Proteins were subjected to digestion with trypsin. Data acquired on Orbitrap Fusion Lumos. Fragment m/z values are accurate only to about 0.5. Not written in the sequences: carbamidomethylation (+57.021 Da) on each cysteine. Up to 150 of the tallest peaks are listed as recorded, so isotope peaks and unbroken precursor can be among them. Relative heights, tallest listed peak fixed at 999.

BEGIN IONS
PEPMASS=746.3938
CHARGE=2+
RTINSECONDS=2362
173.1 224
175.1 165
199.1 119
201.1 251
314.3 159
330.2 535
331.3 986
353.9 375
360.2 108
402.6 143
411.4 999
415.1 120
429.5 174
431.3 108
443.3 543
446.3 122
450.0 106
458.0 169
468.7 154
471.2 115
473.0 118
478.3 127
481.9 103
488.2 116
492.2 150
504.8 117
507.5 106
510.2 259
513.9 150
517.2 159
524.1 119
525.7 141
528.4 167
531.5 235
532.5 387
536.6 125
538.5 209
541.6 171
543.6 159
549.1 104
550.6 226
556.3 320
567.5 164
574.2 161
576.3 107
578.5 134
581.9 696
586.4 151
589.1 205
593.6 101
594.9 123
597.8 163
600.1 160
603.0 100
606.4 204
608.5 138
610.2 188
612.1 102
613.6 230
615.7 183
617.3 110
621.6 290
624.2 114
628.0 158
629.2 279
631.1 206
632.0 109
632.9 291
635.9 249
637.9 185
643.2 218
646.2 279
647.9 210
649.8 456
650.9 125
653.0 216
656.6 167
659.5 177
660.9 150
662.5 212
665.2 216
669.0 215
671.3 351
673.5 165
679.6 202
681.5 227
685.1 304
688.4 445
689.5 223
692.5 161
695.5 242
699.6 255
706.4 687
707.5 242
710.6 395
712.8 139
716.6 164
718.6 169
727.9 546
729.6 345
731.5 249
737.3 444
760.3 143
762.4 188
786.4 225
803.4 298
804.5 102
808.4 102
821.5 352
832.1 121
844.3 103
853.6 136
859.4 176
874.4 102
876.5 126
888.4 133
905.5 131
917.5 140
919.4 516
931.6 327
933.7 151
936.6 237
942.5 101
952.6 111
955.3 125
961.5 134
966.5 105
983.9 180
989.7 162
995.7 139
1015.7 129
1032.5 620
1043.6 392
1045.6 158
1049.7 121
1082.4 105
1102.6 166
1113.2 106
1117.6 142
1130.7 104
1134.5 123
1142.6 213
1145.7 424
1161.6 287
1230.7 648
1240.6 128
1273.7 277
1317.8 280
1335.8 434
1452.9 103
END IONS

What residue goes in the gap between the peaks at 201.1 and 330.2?
Taking the difference yields 129.1, in agreement with glutamate (E), residue mass 129.0.

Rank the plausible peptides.
SLELLDDFLDRR (secure)

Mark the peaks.
ion	m/z
a2+	173.1
y1+	175.1
b2+	201.1
b3+	330.2
y2+	331.3
y6++	411.4
b4+	443.3
y3+	446.3
a5+	528.4
b5+	556.3
y9++	581.9
b6+	671.3
y5-H2O+	688.4
y5-H2O+ isotope	689.5
y5+	706.4
y5+ isotope	707.5
p-H2O++	737.3
b7+	786.4
y6-H2O+	803.4
y6-H2O+ isotope	804.5
y6+	821.5
y7+	936.6
y8+	1049.7
b10+	1161.6
y10-H2O+	1273.7

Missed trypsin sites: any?
1; cleavage was missed after R11.

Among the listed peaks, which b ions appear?
b2, b3, b4, b5, b6, b7 and b10.